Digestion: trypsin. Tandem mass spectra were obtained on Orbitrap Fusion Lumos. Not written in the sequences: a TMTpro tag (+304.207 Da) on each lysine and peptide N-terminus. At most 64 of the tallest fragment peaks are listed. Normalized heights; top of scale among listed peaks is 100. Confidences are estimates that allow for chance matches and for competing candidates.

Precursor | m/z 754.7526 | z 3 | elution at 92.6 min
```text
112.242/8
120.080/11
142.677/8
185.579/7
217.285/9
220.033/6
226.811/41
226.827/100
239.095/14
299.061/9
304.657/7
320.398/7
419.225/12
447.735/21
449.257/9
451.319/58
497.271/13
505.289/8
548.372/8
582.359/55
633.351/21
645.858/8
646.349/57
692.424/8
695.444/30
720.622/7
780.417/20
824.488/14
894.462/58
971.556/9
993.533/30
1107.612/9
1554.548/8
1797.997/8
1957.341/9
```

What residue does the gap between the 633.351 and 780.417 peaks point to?
The gap amounts to 147.066; the matching residue is phenylalanine (F) at residue mass 147.068.

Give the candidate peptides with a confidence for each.
AEAGFGGVLNAFELMK
Confidence in the match: confident, 99%

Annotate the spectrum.
451.319: y1 | 894.462: b7 | 582.359: y2 | 993.533: b8 | 695.444: y3 | 633.351: b4 | 780.417: b5 | 824.488: y4 | 120.080: F immonium | 971.556: y5 | 505.289: b2

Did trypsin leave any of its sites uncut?
No missed sites.

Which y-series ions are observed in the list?
y1, y2, y3, y4 and y5.

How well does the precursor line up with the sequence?
The error is -0.7 ppm, given a calculated m/z of 754.7531.